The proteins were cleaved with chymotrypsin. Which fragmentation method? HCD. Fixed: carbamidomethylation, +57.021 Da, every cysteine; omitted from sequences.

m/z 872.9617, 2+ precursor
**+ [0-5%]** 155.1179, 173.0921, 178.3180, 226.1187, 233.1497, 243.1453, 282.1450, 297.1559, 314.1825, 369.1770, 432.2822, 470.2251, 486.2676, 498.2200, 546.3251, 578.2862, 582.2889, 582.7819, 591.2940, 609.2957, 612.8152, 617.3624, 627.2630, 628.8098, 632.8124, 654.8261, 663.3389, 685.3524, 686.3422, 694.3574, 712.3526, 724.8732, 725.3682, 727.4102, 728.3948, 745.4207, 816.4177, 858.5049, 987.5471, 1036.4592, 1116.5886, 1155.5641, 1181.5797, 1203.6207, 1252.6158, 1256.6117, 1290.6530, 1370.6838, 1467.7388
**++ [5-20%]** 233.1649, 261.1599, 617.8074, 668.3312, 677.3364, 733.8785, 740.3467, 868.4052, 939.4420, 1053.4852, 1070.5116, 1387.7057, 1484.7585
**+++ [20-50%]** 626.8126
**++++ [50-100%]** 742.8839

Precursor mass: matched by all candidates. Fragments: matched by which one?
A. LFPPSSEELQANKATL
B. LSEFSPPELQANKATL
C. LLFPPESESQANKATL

Candidate A: LFPPSSEELQANKATL. The b and y ions that match come to 16 for A, 8 for B and 7 for C.

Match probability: 99%
Peak labels: 742.88 (y14²⁺) | 733.88 (y14-H2O²⁺) | 1484.76 (y14) | 1387.71 (y13) | 233.16 (a2) | 261.16 (b2) | 1181.58 (b11-H2O) | 627.26 (PPSSEE internal) | 694.36 (y13²⁺) | 432.28 (y4) | 617.36 (y6) | 1290.65 (y12) | 498.22 (PPSSE internal) | 546.33 (y5) | 233.15 (y2) | 243.15 (NK internal) | 858.50 (y8) | 745.42 (y7) | 987.55 (y9) | 314.18 (ANK internal) | 173.09 (AT internal) | 282.15 (PPS internal) | 1203.62 (y11) | 685.35 (y13-H2O²⁺) | 728.39 (y7-NH3) | 1370.68 (y13-NH3) | 369.18 (PPSS internal) | 816.42 (y15²⁺) | 1116.59 (y10) | 1467.74 (y14-NH3) | 727.41 (y7-H2O)